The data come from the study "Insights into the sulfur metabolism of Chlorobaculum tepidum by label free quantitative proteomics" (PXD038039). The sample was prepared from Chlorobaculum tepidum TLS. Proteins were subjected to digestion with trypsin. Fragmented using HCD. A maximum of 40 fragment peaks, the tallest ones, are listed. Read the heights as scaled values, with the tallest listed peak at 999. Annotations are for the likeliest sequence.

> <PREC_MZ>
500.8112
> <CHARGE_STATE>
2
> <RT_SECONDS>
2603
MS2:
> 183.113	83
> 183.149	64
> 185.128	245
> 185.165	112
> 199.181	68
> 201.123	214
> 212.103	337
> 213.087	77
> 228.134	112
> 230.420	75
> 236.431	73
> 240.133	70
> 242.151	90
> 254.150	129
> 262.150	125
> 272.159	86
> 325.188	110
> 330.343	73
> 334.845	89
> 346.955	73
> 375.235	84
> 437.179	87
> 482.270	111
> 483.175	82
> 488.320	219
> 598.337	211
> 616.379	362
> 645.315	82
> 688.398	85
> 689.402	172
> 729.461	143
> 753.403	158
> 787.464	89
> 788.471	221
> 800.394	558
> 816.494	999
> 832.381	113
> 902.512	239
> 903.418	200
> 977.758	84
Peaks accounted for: y7 (816.494) | y5 (616.379) | b2 (185.128) | y4 (488.320) | y6 (729.461) | b3-H2O (254.150) | y2 (262.150) | b3 (272.159) | y3 (375.235)
Putative IDs:
1. ALSLQLLSR (0.99)
Molecular formula: C44H81N13O13; Calculated mass: 999.6077 Da; Precursor error: +0.2 ppm; Intensity explained: 36%; Backbone bonds with an ion: 6 of 8; Protein: Phosphoribosylformylglycinamidine synthase subunit PurL (purL, Q8KD17); Location: 409-417; Residues the ladder does not order: A1-L2, S8-R9